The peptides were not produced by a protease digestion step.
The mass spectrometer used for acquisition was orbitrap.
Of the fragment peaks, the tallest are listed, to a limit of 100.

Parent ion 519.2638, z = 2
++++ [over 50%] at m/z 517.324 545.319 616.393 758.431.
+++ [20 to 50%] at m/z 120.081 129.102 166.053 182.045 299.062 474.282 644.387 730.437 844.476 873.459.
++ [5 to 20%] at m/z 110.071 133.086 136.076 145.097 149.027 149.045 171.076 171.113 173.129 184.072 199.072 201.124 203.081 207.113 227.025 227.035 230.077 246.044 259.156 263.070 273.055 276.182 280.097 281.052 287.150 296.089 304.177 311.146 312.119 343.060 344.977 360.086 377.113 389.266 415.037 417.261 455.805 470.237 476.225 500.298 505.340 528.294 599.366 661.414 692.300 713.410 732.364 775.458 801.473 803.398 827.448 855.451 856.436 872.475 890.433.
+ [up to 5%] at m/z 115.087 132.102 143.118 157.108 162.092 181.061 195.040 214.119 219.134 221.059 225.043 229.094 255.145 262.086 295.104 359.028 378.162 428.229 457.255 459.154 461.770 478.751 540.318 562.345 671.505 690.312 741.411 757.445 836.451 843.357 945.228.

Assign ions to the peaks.
120.081 [imm. F]; 166.053 [y1]; 262.086 [y2-H2O]; 263.070 [y2-NH3]; 276.182 [a2]; 280.097 [y2]; 287.150 [b2-NH3]; 304.177 [b2]; 377.113 [y3-NH3]; 389.266 [a3]; 417.261 [b3]; 428.229 [b8-NH3++]; 457.255 [b4-NH3]; 474.282 [b4]; 517.324 [a5]; 528.294 [b5-NH3]; 545.319 [b5]; 616.393 [a6]; 644.387 [b6]; 730.437 [a7]; 741.411 [b7-NH3]; 758.431 [b7]; 844.476 [a8]; 855.451 [b8-NH3]; 872.475 [b8]

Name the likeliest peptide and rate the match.
RFIGAVNNM(ox)
Estimated probability: 0.99
Other possibilities: -

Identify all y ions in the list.
y1 and y2.

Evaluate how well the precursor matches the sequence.
Theoretical m/z 519.2635; mass error +0.6 ppm.

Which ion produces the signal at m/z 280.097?
m/z 280.097 is identified as y2, representing the last 2 residues (NM), charge 1+.

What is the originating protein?
Mid1-interacting protein 1 (MID1IP1, Q9NPA3), residues 20 to 28.